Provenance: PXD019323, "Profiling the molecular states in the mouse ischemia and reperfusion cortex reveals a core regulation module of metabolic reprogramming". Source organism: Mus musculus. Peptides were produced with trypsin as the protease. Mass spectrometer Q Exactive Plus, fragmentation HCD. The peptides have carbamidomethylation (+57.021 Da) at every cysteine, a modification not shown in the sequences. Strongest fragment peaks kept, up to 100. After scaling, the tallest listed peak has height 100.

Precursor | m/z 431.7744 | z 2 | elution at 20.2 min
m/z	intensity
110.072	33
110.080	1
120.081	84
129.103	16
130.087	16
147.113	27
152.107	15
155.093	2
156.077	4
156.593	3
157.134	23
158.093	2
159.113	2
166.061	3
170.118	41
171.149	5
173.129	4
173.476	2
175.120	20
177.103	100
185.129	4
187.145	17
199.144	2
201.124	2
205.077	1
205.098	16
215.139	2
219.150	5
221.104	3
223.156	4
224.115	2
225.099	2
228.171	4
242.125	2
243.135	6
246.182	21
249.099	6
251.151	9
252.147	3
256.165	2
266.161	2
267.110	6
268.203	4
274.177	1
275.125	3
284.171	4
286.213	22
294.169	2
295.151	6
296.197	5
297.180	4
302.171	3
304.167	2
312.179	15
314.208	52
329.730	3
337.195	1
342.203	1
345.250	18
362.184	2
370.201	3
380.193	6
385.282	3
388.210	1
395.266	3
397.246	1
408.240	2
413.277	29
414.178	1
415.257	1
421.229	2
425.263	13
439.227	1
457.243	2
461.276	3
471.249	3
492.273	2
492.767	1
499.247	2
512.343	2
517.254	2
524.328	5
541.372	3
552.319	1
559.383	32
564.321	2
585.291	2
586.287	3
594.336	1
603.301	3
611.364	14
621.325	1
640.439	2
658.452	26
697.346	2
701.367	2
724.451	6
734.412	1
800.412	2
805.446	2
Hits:
  GFVK(hib)VVK (prob. 90%)
Mods: hydroxyisobutyrylation on K4; Calculated monoisotopic mass: 861.5324 Da; Precursor error: +2.2 ppm; Backbone bonds with an ion: 5 of 6; Measured neutral mass: 861.534 Da; Order not fixed by the main ion series: G1-F2
Peak annotations: y1 at 147.113, y2 at 246.182, y3 at 345.250, y4 at 559.383, y5 at 658.452, y5^2+ at 329.730, b2 at 205.098, b3 at 304.167, y1-H2O at 129.103, y1-NH3 at 130.087, y2-H2O at 228.171, y4-H2O at 541.372, a2 at 177.103, VK(hib)V internal at 413.277, FVK(hib) internal at 461.276, VK(hib)VV internal at 512.343, imm F at 120.081